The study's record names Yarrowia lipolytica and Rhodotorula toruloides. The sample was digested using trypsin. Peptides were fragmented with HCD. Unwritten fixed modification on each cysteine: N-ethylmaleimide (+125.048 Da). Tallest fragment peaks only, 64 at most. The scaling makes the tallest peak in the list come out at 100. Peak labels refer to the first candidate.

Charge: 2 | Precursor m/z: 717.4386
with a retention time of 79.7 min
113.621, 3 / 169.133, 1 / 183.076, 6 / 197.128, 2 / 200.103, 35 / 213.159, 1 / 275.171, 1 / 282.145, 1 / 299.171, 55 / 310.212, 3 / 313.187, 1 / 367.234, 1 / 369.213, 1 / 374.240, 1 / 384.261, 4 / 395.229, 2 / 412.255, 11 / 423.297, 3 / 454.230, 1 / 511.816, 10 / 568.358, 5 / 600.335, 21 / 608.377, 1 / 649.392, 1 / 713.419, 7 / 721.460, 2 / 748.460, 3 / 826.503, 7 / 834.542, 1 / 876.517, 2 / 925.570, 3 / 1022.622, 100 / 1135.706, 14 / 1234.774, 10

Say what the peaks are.
- int PV-CO, 169.133
- b2-NH3, 183.076
- int PV, 197.128
- b2, 200.103
- int VL, 213.159
- y2, 275.171
- b3-NH3, 282.145
- b3, 299.171
- int VLP, 310.212
- y3, 374.240
- a4, 384.261
- b4-NH3, 395.229
- b4, 412.255
- int LPVL, 423.297
- int PEVQ, 454.230
- y9(2+), 511.816
- y10(2+), 568.358
- y5, 600.335
- b6, 608.377
- int PVLLPE, 649.392
- y6, 713.419
- b7, 721.460
- y7, 826.503
- b8, 834.542
- y8, 925.570
- y9, 1022.622
- y10, 1135.706
- y11, 1234.774

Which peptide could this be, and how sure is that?
AQVLPVLLPEVQK
Certainty: 99%